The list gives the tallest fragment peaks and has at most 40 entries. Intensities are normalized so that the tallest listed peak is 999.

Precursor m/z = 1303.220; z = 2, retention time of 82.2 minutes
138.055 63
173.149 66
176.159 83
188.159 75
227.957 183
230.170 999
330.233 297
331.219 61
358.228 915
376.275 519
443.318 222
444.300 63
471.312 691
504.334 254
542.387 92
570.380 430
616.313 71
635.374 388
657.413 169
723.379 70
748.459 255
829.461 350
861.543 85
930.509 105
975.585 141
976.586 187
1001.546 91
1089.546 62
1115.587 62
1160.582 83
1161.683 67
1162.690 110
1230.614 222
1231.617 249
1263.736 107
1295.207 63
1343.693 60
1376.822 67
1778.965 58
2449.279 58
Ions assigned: y1 +K(tmt) 376.275 | y2 +Q 504.334 | y3 +M 635.374 | y4 +L 748.459 | y5 +I 861.543 | y6 +N 975.585 | y8 +SV 1161.683 | b1 +(tmt)-Q 358.228 | b2 +I 471.312 | b3 +V 570.380 | b4 +S 657.413 | b6 +GD 829.461 | b7 +T 930.509 | b8 +A 1001.546 | b9 +N 1115.587 | b10 +D 1230.614 | b11 +L 1343.693 | a1 330.233 | a2 443.318 | a3 542.387 | tag ion 230.170 | b10 13C 1231.617
Rank 1: (tmt)-QIVSGDTANDLTSVNILMQK(tmt)
Certainty: very strong
Could also be: none
Chemical formula: C106[13C]8H195N27[15N]2O37S; Monoisotopic mass: 2604.4198 Da; Explained intensity: 81%; Neutral mass: 2604.425 Da; Stretches of unproven order: G5-D6, S13-V14

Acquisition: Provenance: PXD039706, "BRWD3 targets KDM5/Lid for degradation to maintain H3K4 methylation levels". Sample from Drosophila melanogaster. The protease here was trypsin. The instrument in this experiment was Orbitrap Fusion; ions were fragmented by HCD.